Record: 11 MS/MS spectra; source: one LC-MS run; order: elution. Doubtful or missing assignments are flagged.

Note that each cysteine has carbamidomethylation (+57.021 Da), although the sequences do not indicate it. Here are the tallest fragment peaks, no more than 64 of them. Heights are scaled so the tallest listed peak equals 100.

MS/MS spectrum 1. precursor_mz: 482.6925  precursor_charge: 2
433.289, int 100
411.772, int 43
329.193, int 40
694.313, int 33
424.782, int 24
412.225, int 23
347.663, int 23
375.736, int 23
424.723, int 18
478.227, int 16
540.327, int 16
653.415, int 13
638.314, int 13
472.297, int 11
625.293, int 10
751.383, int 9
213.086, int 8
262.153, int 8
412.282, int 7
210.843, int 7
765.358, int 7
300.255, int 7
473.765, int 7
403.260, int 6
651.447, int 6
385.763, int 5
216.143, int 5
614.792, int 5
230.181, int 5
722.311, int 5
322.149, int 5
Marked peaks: y6-H3PO4 (694.313); y6-H3PO4 2+ (347.663); y4 (478.227); y5 (625.293); y2 (262.153); y7-H3PO4 (765.358)
Call: TAS[Phospho]FSESR
How sure: 98%
Modifications: phosphorylation on S3
Elemental formula: C36H58N11O18P
Cleavages seen: 3 of 7
Taxon: Homo sapiens
Precursor neutral mass: 963.370 Da

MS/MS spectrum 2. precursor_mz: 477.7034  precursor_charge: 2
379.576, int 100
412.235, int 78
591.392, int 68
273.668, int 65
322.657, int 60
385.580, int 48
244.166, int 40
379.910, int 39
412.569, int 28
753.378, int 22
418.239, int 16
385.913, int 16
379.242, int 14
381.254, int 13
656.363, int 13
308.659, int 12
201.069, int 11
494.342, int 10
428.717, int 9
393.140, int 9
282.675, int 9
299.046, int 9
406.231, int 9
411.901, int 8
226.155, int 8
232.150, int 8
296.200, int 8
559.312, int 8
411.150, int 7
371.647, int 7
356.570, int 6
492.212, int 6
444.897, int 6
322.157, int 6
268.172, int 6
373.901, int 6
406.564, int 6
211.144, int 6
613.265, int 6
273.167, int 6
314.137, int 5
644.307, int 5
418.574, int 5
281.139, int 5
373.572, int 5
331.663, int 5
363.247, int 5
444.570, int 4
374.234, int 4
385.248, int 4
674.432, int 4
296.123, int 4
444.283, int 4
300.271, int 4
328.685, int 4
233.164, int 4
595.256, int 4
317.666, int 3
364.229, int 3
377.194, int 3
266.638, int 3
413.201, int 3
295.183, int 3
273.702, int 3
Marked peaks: y2 (244.166); y6 (656.363); b2-H3PO4 (201.069); precursor-H3PO4 2+ (428.717); b2 (299.046); y2-H2O (226.155); y5 (559.312); b6-H3PO4 (613.265); y4 (444.283); y6 2+ (328.685)
Call: MS[Phospho]PDTVPK
How sure: 90%
Modifications: phosphorylation on S2
Elemental formula: C37H64N9O16PS
Cleavages seen: 4 of 7
Taxon: Homo sapiens
Precursor neutral mass: 953.392 Da

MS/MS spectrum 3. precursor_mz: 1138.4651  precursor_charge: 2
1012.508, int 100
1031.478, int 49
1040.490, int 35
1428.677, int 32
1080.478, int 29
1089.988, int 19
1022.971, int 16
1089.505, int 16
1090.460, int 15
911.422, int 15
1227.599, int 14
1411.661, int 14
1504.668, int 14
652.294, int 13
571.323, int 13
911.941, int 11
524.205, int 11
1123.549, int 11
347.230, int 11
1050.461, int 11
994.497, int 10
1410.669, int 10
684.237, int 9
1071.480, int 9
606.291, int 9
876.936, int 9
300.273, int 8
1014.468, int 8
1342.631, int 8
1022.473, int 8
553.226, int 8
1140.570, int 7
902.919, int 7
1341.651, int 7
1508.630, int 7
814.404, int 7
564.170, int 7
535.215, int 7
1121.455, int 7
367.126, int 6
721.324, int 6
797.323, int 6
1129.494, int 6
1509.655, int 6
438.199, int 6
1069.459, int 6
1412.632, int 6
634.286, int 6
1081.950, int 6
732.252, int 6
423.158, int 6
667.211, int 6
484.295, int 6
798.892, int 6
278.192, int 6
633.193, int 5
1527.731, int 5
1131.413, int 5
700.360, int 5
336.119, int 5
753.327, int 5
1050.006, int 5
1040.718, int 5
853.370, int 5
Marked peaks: y9 (1012.508); y13 (1428.677); y11 (1227.599); y13-NH3 (1411.661); y5 (571.323); y10-NH3 (1123.549); y3 (347.230); y9-H2O (994.497); y13-H2O (1410.669); y17-H3PO4 2+ (876.936); y10 (1140.570); y12 (1341.651); y7 (814.404); b5-H2O (564.170); y4 (484.295); y15-H3PO4 2+ (798.892); y14 (1527.731); y6 (700.360)
Call: EES[Phospho]GVS[Phospho]VSNSQPTNESHSIK
How sure: 95%
Modifications: phosphorylation on S3 and phosphorylation on S6
Elemental formula: C85H140N26O43P2
Cleavages seen: 11 of 19
Taxon: Homo sapiens
Precursor neutral mass: 2274.916 Da

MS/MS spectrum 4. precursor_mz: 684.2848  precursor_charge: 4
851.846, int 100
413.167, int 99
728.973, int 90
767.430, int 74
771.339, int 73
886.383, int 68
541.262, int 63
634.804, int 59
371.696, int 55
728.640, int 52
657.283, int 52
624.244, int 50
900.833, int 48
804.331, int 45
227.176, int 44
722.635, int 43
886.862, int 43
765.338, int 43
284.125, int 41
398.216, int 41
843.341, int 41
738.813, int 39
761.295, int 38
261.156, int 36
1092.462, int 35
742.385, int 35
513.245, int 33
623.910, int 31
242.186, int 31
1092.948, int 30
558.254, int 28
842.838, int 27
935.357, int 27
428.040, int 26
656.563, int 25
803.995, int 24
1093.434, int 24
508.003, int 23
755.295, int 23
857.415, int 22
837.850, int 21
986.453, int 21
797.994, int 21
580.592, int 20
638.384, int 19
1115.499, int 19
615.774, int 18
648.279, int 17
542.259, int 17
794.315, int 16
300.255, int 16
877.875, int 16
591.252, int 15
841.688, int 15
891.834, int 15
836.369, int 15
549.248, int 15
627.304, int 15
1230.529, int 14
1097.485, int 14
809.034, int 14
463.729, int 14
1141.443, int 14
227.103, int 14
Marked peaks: internal PGEE (413.167); b7 (767.430); y6 2+ (371.696); y11-H3PO4 2+ (657.283); b2 (227.176); internal PGE (284.125); y3 (398.216); y12-H3PO4 2+ (738.813); y2 (261.156); y6 (742.385); y4 (513.245); y9 2+ (558.254); y15-H3PO4 2+ (935.357); y15 3+ (656.563); y7 (857.415); y8 (986.453); b6 (638.384); y9 (1115.499); y10 2+ (615.774); y9-H2O 2+ (549.248); y10 (1230.529); y9-H2O (1097.485); y19-H3PO4 2+ (1141.443)
Call: LLKPGEEPS[Phospho]EYT[Phospho]DEEDTKDHNK
How sure: 95%
Modifications: phosphorylation on S9 and phosphorylation on T12
Elemental formula: C109H170N28O50P2
Cleavages seen: 11 of 21
Taxon: Homo sapiens
Precursor neutral mass: 2733.110 Da

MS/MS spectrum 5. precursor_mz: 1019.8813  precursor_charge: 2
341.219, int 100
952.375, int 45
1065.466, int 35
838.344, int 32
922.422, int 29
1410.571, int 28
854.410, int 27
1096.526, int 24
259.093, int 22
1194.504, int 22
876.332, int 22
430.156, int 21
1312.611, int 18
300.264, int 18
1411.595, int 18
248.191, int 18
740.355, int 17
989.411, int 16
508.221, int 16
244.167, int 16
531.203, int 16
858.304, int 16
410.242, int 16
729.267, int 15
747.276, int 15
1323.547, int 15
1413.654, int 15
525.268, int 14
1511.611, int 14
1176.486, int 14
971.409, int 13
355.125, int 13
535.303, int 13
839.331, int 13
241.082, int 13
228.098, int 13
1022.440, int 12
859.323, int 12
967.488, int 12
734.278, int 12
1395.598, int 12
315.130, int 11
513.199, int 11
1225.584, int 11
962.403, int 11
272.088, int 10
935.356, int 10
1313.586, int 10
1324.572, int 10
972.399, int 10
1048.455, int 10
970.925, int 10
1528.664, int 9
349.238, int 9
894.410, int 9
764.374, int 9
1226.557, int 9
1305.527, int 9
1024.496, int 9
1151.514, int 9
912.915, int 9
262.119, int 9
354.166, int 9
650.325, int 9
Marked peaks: y3 (341.219); y8 (952.375); y9 (1065.466); y7 (838.344); y12 (1410.571); y8-H3PO4 (854.410); y10-H3PO4 (1096.526); internal EE (259.093); y10 (1194.504); b9-H3PO4 (876.332); b5-H3PO4 (430.156); y12-H3PO4 (1312.611); y7-H3PO4 (740.355); b10-H3PO4 (989.411); y4 (508.221); y2 (244.167); b6-H3PO4 (531.203); y4-H3PO4 (410.242); b8-H3PO4 (747.276); y11 (1323.547); y13-H3PO4 (1413.654); y5-H3PO4 (525.268); y13 (1511.611); y10-H2O (1176.486); internal EE-H2O (241.082); b3-H3PO4 (228.098); y9-H3PO4 (967.488); y6-NH3 (734.278); b4-H3PO4 (315.130); y11-H3PO4 (1225.584); y8-NH3 (935.356); y9-NH3 (1048.455); y14-H3PO4 (1528.664); y11-H2O (1305.527)
Call: SAS[Phospho]SDTSEELNSQDS[Phospho]PPK
How sure: 65%
Also possible: SASS[Phospho]DTSEELNSQDS[Phospho]PPK, probability 20%; S[Phospho]ASSDTSEELNSQDS[Phospho]PPK, probability 10%
Taxon: Homo sapiens
Precursor neutral mass: 2037.748 Da

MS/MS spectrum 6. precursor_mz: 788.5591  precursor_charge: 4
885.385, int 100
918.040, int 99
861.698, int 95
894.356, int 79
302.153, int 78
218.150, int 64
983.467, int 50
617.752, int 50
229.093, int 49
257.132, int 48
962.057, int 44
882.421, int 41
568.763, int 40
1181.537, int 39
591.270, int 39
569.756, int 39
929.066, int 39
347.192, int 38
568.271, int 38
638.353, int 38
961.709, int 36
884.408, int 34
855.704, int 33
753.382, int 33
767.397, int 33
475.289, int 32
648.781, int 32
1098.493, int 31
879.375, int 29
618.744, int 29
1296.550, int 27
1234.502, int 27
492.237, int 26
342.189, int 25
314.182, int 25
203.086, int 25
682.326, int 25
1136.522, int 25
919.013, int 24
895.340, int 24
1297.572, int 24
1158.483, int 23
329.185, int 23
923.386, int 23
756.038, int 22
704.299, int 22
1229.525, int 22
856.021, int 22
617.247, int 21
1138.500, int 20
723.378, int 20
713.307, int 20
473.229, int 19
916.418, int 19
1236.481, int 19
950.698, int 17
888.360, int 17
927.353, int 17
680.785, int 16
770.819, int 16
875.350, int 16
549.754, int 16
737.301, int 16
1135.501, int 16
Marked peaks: b3 (302.153); y2 (218.150); y8 (983.467); y7 (882.421); y10-H3PO4 (1181.537); y10-H3PO4 2+ (591.270); y3 (347.192); y5 (638.353); y6 (767.397); y4 (475.289); y11-H3PO4 2+ (648.781); y9 (1098.493); y11-H3PO4 (1296.550); y8 2+ (492.237); internal AGGR (342.189); y3-H2O (329.185); y12-H3PO4 2+ (713.307); y24 3+ (950.698); y13-H3PO4 2+ (770.819); y9 2+ (549.754)
Call: GLMAGGRPEGQYS[Phospho]EDEDT[Phospho]DTDEYKEAK
How sure: 70%
Also possible: GLMAGGRPEGQY[Phospho]SEDEDT[Phospho]DTDEYKEAK, probability 25%
Taxon: Homo sapiens
Precursor neutral mass: 3150.207 Da

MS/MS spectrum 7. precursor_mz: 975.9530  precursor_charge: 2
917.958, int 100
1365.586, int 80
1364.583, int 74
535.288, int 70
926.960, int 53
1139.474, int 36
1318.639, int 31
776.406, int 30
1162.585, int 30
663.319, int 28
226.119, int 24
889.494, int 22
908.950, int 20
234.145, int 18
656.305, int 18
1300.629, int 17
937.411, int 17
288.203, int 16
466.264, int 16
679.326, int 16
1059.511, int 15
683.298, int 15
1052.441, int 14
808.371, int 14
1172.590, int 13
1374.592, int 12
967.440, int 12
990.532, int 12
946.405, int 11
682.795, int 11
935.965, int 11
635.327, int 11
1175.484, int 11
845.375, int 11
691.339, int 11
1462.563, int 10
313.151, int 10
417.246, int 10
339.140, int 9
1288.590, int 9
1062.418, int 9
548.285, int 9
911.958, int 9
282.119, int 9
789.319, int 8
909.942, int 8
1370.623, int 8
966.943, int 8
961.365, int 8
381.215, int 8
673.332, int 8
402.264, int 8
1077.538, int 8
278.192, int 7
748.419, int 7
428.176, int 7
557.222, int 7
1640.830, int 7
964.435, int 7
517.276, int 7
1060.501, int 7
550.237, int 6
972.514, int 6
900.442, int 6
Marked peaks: y5 (535.288); precursor-H3PO4 2+ (926.960); b14-H3PO4 (1318.639); b8 (776.406); b12 (1162.585); b7 (663.319); b9 (889.494); y2 (234.145); precursor-NH3 2+ (967.440); b10 (990.532); a7 (635.327); y11 (1175.484); y7-H3PO4 (691.339); b4 (339.140); y12 (1288.590); y10 (1062.418); b3 (282.119); y7 (789.319); precursor-H2O 2+ (966.943); y9 (961.365); y3 (381.215); y11-H3PO4 (1077.538); y10-H3PO4 (964.435); y5-H2O (517.276); b6 (550.237); b10-H2O (972.514)
Call: HGSGPNIILTGDSS[Phospho]PGFSK
How sure: 90%
Also possible: HGSGPNIILTGDS[Phospho]SPGFSK, probability 10%
Modifications: phosphorylation on S14
Elemental formula: C81H128N23O31P
Cleavages seen: 11 of 18
Taxon: Homo sapiens
Precursor neutral mass: 1949.891 Da

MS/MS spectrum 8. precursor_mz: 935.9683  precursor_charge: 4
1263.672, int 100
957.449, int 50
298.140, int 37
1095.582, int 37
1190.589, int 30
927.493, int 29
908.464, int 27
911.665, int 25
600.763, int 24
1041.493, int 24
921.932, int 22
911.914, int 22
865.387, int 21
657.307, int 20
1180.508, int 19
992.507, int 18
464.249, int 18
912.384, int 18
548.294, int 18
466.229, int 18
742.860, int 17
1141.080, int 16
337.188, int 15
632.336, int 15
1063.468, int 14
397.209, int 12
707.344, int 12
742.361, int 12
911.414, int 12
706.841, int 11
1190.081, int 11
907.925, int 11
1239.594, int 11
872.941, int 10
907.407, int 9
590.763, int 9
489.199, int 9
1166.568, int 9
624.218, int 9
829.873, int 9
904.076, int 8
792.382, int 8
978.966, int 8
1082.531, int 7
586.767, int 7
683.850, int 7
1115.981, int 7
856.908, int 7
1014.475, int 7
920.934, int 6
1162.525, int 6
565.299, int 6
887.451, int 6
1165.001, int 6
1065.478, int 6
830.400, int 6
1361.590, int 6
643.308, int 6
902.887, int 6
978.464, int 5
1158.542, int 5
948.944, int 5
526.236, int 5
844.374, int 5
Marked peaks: y15 (1263.672); b17 2+ (957.449); internal PAE (298.140); y13 (1095.582); y11 (927.493); b17-H3PO4 2+ (908.464); b19 2+ (1041.493); b16 2+ (921.932); b15 2+ (865.387); b19-H3PO4 2+ (992.507); y11 2+ (464.249); y13 2+ (548.294); internal PAPAE (466.229); b22-H3PO4 2+ (1141.080); internal APAP (337.188); y15 2+ (632.336); internal EVPA (397.209); b23 2+ (1239.594); b16-H3PO4 2+ (872.941); b5 (624.218); b14 2+ (829.873); internal PAPAEV (565.299); b11 (1361.590); b17-NH3 2+ (948.944); b5-H3PO4 (526.236)
Call: RAS[Phospho]NDQRPQEVPAEALAPAPAEVPAPAPAAASASGPAK
How sure: 90%
Modifications: phosphorylation on S3
Elemental formula: C157H255N48O56P
Cleavages seen: 10 of 37
Taxon: Homo sapiens
Precursor neutral mass: 3739.844 Da

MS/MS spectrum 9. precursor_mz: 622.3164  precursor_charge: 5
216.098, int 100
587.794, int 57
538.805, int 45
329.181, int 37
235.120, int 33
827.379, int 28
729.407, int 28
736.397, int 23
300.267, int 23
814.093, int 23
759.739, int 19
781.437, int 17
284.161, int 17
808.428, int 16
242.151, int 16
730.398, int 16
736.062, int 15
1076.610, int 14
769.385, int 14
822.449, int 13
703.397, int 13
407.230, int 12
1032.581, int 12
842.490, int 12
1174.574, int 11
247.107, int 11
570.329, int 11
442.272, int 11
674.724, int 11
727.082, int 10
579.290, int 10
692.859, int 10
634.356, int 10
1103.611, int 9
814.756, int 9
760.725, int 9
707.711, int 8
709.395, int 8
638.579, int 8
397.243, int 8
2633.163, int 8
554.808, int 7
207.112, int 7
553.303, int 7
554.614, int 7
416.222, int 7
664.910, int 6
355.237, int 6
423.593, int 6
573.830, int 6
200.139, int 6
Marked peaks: b2 (216.098); y9 2+ (587.794); y9-H3PO4 2+ (538.805); b3 (329.181); internal PH (235.120); y6 (827.379); y6-H3PO4 (729.407); internal LQ (242.151); y9-H3PO4 (1076.610); y3 (407.230); y7-H3PO4 (842.490); y9 (1174.574); b5 (570.329); b4 (442.272); y11 2+ (692.859); b5-NH3 (553.303); internal ASTR (416.222); internal ILQ (355.237)
Call: TNILQYASTRPPTLS[Phospho]PIPHIPRS[Phospho]PYK
How sure: 55%
Also possible: TNILQYAS[Phospho]TRPPTLSPIPHIPRS[Phospho]PYK, probability 15%; TNILQYASTRPPT[Phospho]LSPIPHIPRS[Phospho]PYK, probability 5%; TNILQYAST[Phospho]RPPTLSPIPHIPRS[Phospho]PYK, probability 5%
Taxon: Homo sapiens
Precursor neutral mass: 3106.546 Da

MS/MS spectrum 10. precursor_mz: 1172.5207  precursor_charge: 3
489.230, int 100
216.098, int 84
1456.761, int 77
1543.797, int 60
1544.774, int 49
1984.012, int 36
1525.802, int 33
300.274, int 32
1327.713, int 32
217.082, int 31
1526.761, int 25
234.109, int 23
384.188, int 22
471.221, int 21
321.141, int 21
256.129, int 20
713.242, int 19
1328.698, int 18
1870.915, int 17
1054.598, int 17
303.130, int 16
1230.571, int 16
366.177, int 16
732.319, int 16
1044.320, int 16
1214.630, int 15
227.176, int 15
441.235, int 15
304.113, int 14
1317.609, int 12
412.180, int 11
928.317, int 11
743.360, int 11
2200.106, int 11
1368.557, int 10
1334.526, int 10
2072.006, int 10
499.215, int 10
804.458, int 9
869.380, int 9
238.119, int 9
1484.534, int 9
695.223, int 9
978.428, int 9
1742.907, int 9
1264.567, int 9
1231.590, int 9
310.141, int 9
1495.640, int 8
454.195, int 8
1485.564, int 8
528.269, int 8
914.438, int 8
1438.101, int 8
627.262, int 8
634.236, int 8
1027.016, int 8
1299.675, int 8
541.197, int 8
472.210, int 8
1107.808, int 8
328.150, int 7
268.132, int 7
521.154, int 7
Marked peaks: y5 (489.230); y2-H2O (216.098); b12 (1456.761); b13 (1543.797); b17 (1984.012); b11 (1327.713); y2-NH3 (217.082); y2 (234.109); internal PASQ (384.188); y5-H2O (471.221); y3 (321.141); internal PAS (256.129); b16 (1870.915); b9 (1054.598); y3-H2O (303.130); y8 (732.319); b10 (1214.630); b2 (227.176); internal PTEL (441.235); y3-NH3 (304.113); b7 (804.458); internal PAS-H2O (238.119); internal PTE-H2O (310.141); internal PTELS (528.269); b18-H2O 2+ (1027.016); y5-NH3 (472.210); internal PTE (328.150)
Call: LITSFLELHCLESPTELSQSS[Phospho]DSEAGDPASQS
How sure: 25%
Also possible: LITSFLELHCLESPTELS[Phospho]QSSDSEAGDPASQS, probability 25%; LITSFLELHCLESPTELSQS[Phospho]SDSEAGDPASQS, probability 25%; LITSFLELHCLESPTELSQSSDS[Phospho]EAGDPASQS, probability 15%
Taxon: Homo sapiens
Precursor neutral mass: 3514.540 Da

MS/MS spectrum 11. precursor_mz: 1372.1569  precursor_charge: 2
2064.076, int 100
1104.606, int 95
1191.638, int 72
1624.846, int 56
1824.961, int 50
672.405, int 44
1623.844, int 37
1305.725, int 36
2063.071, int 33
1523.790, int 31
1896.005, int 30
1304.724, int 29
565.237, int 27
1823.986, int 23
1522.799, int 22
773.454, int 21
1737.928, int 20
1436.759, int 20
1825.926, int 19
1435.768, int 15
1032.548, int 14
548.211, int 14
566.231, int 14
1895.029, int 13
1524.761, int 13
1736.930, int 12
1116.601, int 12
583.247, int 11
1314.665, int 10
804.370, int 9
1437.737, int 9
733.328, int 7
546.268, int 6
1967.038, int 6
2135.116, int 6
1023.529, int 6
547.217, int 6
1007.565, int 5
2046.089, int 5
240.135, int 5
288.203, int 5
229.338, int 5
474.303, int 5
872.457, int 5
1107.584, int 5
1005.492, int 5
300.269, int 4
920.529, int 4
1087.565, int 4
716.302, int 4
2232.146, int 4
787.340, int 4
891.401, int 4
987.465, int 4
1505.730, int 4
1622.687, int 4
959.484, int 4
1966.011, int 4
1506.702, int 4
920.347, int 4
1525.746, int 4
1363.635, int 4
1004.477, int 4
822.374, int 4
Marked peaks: y10 (1104.606); y11 (1191.638); y15 iso1 (1624.846); y6 (672.405); y15 (1623.844); y12 iso1 (1305.725); y20 (2063.071); y14 iso1 (1523.790); y12 (1304.724); y17 (1823.986); y14 (1522.799); y7 (773.454); y16 iso1 (1737.928); y13 (1435.768); y16 (1736.930); b7-H3PO4 (583.247); y20-NH3 2+ (1023.529); y9 (1007.565); y20-NH3 (2046.089); internal APA (240.135); y2 (288.203); y4 (474.303); y22-NH3 2+ (1107.584); y8 (920.529); y10-NH3 (1087.565); b17-NH3 (1622.687); y19 (1966.011); b10 (920.347); precursor-NH3 2+ (1363.635); b10-H3PO4 (822.374)
Call: GNSSS[Phospho]PAPAASITSMLSPSFTPTSVIR
How sure: 60%
Also possible: GNSS[Phospho]SPAPAASITSMLSPSFTPTSVIR, probability 30%; GNS[Phospho]SSPAPAASITSMLSPSFTPTSVIR, probability 10%
Taxon: Homo sapiens
Precursor neutral mass: 2742.299 Da

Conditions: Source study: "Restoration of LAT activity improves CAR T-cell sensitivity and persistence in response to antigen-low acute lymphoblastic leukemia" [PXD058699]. The sample was sourced from Homo sapiens. Sample details: strain: Jurkat (CD22BBz CAR clone) co-incubated with NALM6; material: cells; time: 15 min co-incubation; extract: phosphopeptides (TiO2 and Fe-NTA enrichment); fraction: high pH fraction 5. The peptides result from digestion with trypsin. Note that the data were acquired on Q Exactive HF-X with HCD fragmentation.